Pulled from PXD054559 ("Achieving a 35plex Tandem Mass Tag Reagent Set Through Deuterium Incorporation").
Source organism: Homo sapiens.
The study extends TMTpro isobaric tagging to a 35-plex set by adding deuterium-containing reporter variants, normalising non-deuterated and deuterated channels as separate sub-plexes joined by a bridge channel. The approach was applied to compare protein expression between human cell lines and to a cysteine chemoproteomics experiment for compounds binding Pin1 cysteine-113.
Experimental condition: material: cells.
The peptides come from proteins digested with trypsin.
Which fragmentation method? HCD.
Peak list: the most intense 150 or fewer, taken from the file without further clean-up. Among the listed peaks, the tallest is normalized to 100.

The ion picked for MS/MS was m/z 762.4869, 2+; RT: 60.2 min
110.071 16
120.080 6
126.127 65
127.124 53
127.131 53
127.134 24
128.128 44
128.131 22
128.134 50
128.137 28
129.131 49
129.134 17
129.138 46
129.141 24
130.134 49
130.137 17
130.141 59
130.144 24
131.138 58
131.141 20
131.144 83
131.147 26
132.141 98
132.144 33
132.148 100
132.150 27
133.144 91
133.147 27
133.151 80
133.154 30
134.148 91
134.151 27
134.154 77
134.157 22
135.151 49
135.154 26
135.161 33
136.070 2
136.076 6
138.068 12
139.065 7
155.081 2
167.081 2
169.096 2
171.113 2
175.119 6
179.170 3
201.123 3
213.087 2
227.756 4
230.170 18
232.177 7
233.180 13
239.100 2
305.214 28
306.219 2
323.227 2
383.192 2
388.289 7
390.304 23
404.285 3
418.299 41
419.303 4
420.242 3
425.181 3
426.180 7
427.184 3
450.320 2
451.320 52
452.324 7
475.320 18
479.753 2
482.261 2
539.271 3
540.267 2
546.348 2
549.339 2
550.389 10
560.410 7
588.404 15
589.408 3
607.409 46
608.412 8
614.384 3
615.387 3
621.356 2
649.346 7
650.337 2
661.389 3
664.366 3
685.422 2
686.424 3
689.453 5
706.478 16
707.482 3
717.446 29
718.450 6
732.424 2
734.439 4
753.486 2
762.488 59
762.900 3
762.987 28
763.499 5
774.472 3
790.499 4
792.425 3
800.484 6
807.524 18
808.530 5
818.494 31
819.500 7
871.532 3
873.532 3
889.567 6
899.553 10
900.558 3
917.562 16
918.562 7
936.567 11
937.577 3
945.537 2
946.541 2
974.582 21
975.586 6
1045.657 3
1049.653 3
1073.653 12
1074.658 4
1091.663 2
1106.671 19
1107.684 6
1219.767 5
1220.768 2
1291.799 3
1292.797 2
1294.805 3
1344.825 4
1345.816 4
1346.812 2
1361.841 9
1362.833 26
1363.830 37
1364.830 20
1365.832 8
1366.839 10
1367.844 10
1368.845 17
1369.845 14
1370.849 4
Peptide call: [TMTpro]-IGLETVGVK[TMTpro]
ID confidence: high, 99%
Formula: C57[13C]14H124N12[15N]4O19 | Calculated mass: 1522.9580 Da | Error: +0.8 ppm | Cleavages seen: 8 of 8 | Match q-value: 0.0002 | Organism: Homo sapiens | Observed mass: 1522.959 Da
What each peak is: y1 451.32, y2 550.39, y3 607.41, y4 706.48, y5 807.52, y6 936.57, y7 1049.65, y8 1106.67, b1 418.30, b2 475.32, b3 588.40, b4 717.45, b5 818.49, b6 917.56, b7 974.58, b8 1073.65, y4-17 689.45, y5-17 790.50, b5-18 800.48, b6-18 899.55, a1 390.30, a3 560.41, a6 889.57, a8 1045.66, precursor-18^2 753.49, precursor^2 762.49, int(GL) 171.11, int(TV) 201.12, cleaved tag 305.21, reporter ion 126.13, reporter ion 127.12, reporter ion 127.13, reporter ion 127.13, reporter ion 128.13, reporter ion 128.13, reporter ion 128.13, reporter ion 128.14, reporter ion 129.13, reporter ion 129.13, reporter ion 129.14, reporter ion 129.14, reporter ion 130.13, reporter ion 130.14, reporter ion 130.14, reporter ion 130.14, reporter ion 131.14, reporter ion 131.14, reporter ion 131.14, reporter ion 131.15, reporter ion 132.14, reporter ion 132.14, reporter ion 132.15, reporter ion 132.15, reporter ion 133.14, reporter ion 133.15, reporter ion 133.15, reporter ion 133.15, reporter ion 134.15, reporter ion 134.15, reporter ion 134.15, reporter ion 134.16, reporter ion 135.15, reporter ion 135.15, reporter ion 135.16, cleaved tag+i 306.22, b1+i 419.30, y1+i 452.32, b3+i 589.41, y3+i 608.41, y4+i 707.48, b4+i 718.45, precursor^2+i 762.99, y5+i 808.53, b5+i 819.50, b6-18+i 900.56, b6+i 918.56, y6+i 937.58, b7+i 975.59, b8+i 1074.66, y8+i 1107.68